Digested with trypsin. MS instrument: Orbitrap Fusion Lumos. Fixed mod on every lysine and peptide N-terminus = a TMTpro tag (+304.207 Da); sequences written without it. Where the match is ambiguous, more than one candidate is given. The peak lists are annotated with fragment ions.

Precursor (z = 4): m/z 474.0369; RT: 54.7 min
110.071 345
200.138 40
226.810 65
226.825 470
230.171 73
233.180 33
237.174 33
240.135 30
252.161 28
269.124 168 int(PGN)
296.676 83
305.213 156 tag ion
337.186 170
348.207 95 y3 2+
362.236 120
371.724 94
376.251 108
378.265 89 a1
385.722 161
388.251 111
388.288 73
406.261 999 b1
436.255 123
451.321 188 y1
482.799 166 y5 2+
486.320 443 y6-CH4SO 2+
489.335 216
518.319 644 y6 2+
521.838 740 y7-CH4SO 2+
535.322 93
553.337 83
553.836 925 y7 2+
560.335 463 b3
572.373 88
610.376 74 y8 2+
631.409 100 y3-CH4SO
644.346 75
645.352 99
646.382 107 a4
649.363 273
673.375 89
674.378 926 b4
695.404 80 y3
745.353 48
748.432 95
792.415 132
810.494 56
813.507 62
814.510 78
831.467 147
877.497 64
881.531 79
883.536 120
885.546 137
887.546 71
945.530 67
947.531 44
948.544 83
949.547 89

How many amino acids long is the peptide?
A total of 12 residues.

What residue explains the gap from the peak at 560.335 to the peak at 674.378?
The observed gap, 114.043, agrees with the residue mass of asparagine (N), 114.043.

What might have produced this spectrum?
{"TPGNIAAIRPM(+15.99)K": "99%"}

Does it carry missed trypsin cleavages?
Zero missed sites.

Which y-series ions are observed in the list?
y1, y3, y5, y6, y7 and y8.

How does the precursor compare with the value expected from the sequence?
The theoretical m/z is 474.0363, which gives an error of +1.2 ppm.

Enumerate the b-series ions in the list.
b1, b3 and b4.